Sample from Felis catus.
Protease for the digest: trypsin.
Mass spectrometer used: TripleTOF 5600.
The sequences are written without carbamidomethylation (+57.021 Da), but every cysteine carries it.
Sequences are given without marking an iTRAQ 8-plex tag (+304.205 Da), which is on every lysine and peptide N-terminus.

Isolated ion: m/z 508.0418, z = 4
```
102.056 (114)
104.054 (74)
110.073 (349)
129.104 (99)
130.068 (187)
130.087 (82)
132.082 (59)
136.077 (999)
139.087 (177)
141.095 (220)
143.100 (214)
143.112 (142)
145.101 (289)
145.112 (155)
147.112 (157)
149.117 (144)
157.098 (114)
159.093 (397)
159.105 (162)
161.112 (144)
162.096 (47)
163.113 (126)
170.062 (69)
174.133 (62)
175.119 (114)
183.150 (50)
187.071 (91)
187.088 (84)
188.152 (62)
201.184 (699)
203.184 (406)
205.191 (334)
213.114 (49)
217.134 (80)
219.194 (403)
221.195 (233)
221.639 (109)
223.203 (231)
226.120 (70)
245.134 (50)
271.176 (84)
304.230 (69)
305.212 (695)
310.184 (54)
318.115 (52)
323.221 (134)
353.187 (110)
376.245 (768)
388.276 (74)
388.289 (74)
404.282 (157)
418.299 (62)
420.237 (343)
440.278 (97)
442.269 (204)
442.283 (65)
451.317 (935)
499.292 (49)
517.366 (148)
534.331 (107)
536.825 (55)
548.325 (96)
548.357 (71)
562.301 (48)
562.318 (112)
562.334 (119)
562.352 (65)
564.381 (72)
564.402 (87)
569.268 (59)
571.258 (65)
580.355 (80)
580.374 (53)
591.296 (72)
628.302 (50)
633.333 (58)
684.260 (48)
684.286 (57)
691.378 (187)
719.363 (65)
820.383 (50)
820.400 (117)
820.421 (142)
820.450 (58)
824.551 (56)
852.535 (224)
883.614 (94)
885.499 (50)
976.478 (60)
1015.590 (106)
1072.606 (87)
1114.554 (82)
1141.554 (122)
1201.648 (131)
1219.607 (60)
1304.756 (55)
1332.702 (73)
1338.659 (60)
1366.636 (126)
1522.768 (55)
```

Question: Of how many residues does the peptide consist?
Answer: The peptide has 8 residues.

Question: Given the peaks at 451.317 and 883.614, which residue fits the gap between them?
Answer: The spacing comes out at 432.297. That corresponds to lysine (K) with an iTRAQ 8-plex tag, residue mass 432.300.

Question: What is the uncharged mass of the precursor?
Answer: It is 2028.138 Da, since (m/z − 1.00728) × 4 gives that value.

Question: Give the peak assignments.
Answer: 451.317 is y1; 883.614 is y2; 376.245 is b1; 562.334 is b2; 691.378 is b3; 820.421 is b4; 534.331 is a2; 102.056 is immonium E; 136.077 is immonium Y; 159.093 is immonium W; 305.212 is whole tag

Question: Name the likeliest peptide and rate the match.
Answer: AWEEYYKK
Confidence in the match: almost certain

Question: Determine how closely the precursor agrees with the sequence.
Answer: From the calculated m/z, 508.0435, an error of -3.3 ppm follows.

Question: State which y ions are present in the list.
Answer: y1 and y2.

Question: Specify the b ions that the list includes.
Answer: b1, b2, b3 and b4.

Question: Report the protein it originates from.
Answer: K Homology domain-containing protein (KHSRP, A0ABI8ASL3), residues 623 to 630; number of other genes with the same peptide: 1.